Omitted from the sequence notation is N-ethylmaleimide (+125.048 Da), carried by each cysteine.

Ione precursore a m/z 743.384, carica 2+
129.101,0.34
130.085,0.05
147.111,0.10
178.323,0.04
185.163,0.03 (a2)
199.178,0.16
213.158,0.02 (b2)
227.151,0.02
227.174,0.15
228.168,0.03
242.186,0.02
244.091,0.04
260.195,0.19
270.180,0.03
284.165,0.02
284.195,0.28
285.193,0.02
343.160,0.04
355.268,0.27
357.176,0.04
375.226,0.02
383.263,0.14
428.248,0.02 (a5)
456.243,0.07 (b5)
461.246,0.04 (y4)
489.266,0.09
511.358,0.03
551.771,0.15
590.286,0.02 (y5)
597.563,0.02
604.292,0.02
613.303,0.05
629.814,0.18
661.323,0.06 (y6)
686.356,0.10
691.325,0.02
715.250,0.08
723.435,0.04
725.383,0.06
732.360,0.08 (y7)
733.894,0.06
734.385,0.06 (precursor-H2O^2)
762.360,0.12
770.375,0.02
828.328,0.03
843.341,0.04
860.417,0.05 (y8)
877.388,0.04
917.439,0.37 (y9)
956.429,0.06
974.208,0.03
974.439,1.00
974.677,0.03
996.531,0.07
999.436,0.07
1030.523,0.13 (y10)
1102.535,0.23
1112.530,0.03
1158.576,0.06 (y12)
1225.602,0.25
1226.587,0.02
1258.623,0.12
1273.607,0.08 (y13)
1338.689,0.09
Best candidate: VLDGAIGQAAEAQSR
Confidence: very strong, 99%
Calculated mass: 1484.7583 Da | Bond coverage: 9 of 14 | Observed mass: 1484.753 Da | Residues whose order the peaks leave open: V1-L2, G4-A5, A12-R15

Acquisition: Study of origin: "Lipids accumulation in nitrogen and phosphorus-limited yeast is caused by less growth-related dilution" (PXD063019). The study covers Yarrowia lipolytica and Rhodotorula toruloides. Sample conditions: strain: IFO0880; material: cells; method: label-free data-dependent acquisition, Orbitrap Fusion Lumos. Peptides were generated by digestion with trypsin. Frag. method: HCD.